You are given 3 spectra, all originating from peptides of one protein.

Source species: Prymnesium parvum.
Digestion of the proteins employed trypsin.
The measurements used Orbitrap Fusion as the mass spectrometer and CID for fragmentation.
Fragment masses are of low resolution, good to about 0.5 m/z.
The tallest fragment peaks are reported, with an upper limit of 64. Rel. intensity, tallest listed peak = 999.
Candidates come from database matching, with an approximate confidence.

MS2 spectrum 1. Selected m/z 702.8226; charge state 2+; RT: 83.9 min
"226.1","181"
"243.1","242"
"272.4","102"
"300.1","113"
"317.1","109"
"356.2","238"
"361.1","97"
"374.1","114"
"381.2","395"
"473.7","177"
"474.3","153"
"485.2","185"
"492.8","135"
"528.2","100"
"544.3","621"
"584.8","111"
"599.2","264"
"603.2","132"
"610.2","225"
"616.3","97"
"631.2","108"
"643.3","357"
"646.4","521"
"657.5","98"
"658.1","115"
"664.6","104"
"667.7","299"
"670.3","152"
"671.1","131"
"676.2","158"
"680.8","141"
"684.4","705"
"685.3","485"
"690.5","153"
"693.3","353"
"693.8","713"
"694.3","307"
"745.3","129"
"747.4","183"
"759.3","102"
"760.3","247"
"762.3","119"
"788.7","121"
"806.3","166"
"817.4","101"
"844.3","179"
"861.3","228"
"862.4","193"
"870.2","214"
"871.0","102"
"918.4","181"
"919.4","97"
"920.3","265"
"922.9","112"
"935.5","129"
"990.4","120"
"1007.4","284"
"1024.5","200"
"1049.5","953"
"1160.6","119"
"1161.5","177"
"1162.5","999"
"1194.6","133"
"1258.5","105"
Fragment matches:
  381.2 y3+ +SM(ox)K
  544.3 y4+ +Y
  643.3 y5+ +V
  806.3 y6+ +Y
  920.3 y7+ +N
  1049.5 y8+ +E
  1162.5 y9+ +L
  243.1 b2+ +NQ
  356.2 b3+ +L
  485.2 b4+ +E
  599.2 b5+ +N
  762.3 b6+ +Y
  861.3 b7+ +V
  1024.5 b8+ +Y
  1258.5 b10+ +SM(ox)
  226.1 b2-NH3+
  745.3 b6-NH3+
  844.3 b7-NH3+
  1007.4 b8-NH3+
  693.8 prec-H2O++
Sequence: NQLENYVYSM(ox)K
Confidence: 99%

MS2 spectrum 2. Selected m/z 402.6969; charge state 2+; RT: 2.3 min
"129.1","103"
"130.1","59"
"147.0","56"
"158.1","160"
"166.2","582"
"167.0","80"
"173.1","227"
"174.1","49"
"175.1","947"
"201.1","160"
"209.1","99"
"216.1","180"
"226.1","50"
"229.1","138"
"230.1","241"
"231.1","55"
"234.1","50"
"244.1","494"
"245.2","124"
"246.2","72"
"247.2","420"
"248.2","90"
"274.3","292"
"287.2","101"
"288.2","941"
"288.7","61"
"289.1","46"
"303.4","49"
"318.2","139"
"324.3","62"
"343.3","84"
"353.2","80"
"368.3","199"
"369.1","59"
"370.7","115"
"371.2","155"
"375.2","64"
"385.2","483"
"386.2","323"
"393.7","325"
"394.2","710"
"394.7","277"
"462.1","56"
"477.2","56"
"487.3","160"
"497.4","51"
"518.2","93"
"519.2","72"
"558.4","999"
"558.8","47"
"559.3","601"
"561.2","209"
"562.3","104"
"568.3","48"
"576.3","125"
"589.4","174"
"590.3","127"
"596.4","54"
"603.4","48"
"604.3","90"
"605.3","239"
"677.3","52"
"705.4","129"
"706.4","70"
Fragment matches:
  147.0 y1+ +K
  487.3 y5+
  558.4 y6+ +A
  705.4 y7+ +M(ox)
  353.2 y7++
  247.2 b2+ +VM(ox)
  318.2 b3+ +A
  375.2 b4+ +G
  561.2 b6+ +GE
  129.1 y1-H2O+
  226.1 y2-H2O+
  229.1 b2-H2O+
  244.1 y2+ or y5++
  393.7 prec-H2O++
  562.3 b6+ M+1
  706.4 y7+ M+1
Sequence: VM(ox)AGGEPK
Confidence: 99%

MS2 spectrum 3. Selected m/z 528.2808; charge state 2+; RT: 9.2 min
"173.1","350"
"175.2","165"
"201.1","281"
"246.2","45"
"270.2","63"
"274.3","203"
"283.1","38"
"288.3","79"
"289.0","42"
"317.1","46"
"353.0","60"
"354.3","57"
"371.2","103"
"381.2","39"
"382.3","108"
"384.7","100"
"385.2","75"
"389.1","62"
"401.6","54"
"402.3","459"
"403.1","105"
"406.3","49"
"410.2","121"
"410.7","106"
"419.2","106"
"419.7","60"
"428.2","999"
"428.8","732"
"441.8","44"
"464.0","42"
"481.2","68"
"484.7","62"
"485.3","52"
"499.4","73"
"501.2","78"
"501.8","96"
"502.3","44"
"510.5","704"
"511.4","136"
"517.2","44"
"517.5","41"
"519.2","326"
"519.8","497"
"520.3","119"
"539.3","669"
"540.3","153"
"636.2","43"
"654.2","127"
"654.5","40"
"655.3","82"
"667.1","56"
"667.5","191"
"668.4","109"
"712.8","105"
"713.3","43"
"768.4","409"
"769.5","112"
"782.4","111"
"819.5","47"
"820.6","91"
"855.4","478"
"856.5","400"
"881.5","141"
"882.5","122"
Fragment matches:
  175.2 y1+ +R
  274.3 y2+ +V
  402.3 y3+ +Q
  539.3 y4+ +H
  667.5 y5+ +Q
  768.4 y6+ +T
  384.7 y6++
  855.4 y7+ +S
  428.2 y7++
  201.1 b2+ +SL
  288.3 b3+ +S
  389.1 b4+ +T
  517.2 b5+ +Q
  654.2 b6+ +H
  782.4 b7+ +Q
  881.5 b8+ +V
  371.2 b4-H2O+
  499.4 b5-H2O+
  173.1 a2+
  519.8 prec-H2O++
  403.1 y3+ M+1
  540.3 y4+ M+1
  668.4 y5+ M+1
  769.5 y6+ M+1
Sequence: SLSTQHQVR
Confidence: 99%

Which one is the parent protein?
Uncharacterized protein (AB1Y20_014575, A0AB34IES0).

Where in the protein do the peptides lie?
VMAGGEPK (125-132), SLSTQHQVR (292-300), NQLENYVYSMK (559-569).

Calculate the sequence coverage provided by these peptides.
Coverage 4% (28/656 residues).